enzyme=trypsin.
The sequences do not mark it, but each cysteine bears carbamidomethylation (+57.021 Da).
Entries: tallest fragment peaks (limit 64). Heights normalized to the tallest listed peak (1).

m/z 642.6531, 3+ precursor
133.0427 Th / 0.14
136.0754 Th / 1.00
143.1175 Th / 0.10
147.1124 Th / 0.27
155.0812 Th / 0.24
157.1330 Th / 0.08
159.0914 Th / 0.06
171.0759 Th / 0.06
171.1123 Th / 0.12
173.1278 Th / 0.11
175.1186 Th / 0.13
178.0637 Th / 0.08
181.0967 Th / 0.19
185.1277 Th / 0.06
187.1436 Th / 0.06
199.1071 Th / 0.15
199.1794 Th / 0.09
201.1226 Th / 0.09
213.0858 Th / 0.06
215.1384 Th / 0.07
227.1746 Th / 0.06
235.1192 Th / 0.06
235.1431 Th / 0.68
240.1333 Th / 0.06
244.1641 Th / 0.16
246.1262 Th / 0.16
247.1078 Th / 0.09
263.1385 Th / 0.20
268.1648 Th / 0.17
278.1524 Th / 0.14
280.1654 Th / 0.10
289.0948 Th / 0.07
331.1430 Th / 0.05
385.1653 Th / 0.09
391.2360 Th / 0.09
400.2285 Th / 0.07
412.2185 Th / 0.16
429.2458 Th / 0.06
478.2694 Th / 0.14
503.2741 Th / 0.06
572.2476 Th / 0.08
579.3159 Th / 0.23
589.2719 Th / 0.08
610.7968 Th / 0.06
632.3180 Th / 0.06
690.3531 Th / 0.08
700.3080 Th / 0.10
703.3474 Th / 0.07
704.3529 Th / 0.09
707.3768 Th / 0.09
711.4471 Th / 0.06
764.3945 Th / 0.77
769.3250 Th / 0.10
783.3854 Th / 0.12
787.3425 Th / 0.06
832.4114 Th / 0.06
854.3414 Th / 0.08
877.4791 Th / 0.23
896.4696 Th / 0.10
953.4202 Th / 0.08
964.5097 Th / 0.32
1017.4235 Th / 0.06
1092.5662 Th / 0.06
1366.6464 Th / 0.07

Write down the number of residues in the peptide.
Peptide length = 17 residues.

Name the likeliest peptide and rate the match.
VYPTVNCQSLGQTSLMK, probability 0.99

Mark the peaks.
| m/z | ion |
|---|---|
| 133.0427 | Imm-C(cam) |
| 136.0754 | Imm-Y |
| 143.1175 | internal-LG-CO |
| 147.1124 | y1 |
| 171.1123 | internal-LG |
| 173.1278 | internal-TV-CO |
| 181.0967 | internal-PT-H2O |
| 199.1071 | internal-PT |
| 201.1226 | internal-TV |
| 235.1431 | a2 |
| 263.1385 | b2 |
| 278.1524 | y2 |
| 289.0948 | internal-CQ |
| 391.2360 | y3 |
| 412.2185 | internal-PTVN |
| 478.2694 | y4 |
| 572.2476 | internal-PTVNC |
| 579.3159 | y5 |
| 690.3531 | y6-NH3 |
| 700.3080 | internal-PTVNCQ |
| 707.3768 | y6 |
| 764.3945 | y7 |
| 832.4114 | y15²⁺ |
| 877.4791 | y8 |
| 964.5097 | y9 |
| 1092.5662 | y10 |
| 1366.6464 | y12 |